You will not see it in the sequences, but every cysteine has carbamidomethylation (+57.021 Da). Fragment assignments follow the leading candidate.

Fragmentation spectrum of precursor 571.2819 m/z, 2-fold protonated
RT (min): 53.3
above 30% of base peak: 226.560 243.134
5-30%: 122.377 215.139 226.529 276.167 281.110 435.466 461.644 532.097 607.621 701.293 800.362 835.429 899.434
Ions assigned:
215.139 → a(2)
243.134 → b(2)
276.167 → y(2)
701.293 → y(5)
800.362 → y(6)
835.429 → y(7)-CH4SO
899.434 → y(7)
Candidate peptides:
- IEVVYM(ox)DTR | very high, 99%
Modified residues: oxidation on M6
Elemental formula: C49H80N12O17S
Monoisotopic mass: 1140.5485 Da
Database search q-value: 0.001
Source protein: Branched-chain amino acid ABC transporter substrate-binding protein (CBS1_05025, A0ABX5QS27)
Protein positions: 61-69
Organism: Fervidobacterium changbaicum
Order taken from the database: I1-E2, Y5-D7, T8-R9

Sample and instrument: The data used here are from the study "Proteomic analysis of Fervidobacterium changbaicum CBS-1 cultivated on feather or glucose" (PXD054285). The biological source of the sample is Fervidobacterium changbaicum. Experimental condition: strain: CBS-1; genome: CP026721. The proteins had been digested by trypsin. What were the spectra measured on? Orbitrap Exploris 480.